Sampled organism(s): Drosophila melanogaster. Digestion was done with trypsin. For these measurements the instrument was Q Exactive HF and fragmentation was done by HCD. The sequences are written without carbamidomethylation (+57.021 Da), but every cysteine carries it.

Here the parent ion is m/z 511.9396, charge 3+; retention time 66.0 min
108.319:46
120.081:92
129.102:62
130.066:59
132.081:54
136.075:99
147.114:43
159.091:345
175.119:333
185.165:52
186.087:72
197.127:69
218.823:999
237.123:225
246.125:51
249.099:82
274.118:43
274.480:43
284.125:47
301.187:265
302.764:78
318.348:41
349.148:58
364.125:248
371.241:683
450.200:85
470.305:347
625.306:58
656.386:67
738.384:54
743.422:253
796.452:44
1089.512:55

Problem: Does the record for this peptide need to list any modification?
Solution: None.

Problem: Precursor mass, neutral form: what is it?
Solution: 1532.797 Da, the result of (m/z minus 1.00728) times 3.

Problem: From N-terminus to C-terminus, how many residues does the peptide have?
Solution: Peptide length = 13 residues.

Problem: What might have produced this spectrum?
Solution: TYGQVLESWVPVR - 99%

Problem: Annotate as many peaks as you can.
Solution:
  136.075 imm(Y)
  159.091 imm(W)
  175.119 y1
  186.087 int GQ
  197.127 int VP
  237.123 a2
  246.125 int SW-CO
  274.118 int SW
  349.148 int YGQ
  371.241 y3
  450.200 b4
  470.305 y4
  656.386 y5
  743.422 y6

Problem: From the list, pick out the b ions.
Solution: b4.

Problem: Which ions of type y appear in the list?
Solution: y1, y3, y4, y5 and y6.

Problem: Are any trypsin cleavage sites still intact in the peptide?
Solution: Count: 0.

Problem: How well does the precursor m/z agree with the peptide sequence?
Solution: Calculation gives m/z 511.9402, hence an error of -1.1 ppm.